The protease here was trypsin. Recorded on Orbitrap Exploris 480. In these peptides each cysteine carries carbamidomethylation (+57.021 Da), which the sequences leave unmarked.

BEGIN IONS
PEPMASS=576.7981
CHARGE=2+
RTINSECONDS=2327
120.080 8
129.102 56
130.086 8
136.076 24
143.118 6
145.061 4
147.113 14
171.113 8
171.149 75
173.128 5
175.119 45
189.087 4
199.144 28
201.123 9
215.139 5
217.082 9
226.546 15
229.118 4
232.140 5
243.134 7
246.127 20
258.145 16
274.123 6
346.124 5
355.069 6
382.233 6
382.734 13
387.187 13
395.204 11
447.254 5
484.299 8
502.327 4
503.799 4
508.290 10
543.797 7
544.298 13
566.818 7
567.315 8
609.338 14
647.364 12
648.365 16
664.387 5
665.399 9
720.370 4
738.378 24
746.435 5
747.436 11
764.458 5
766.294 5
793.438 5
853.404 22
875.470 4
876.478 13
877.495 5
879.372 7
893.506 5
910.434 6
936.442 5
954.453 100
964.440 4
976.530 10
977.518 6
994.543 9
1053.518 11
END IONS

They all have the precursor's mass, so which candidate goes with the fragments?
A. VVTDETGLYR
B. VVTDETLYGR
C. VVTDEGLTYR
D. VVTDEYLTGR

Candidate B.

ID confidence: 0.99
Fragment assignments:
y1	175.119
y2	232.140
y3	395.204
y4	508.290
y5	609.338
y6	738.378
y7	853.404
y8	954.453
y9	1053.518
b2	199.144
y6-H2O	720.370
y8-H2O	936.442
a2	171.149
internal VT-CO	173.128
internal TD-CO	189.087
internal VT	201.123
internal TL	215.139
internal TD	217.082
internal TDE	346.124
immonium Y	136.076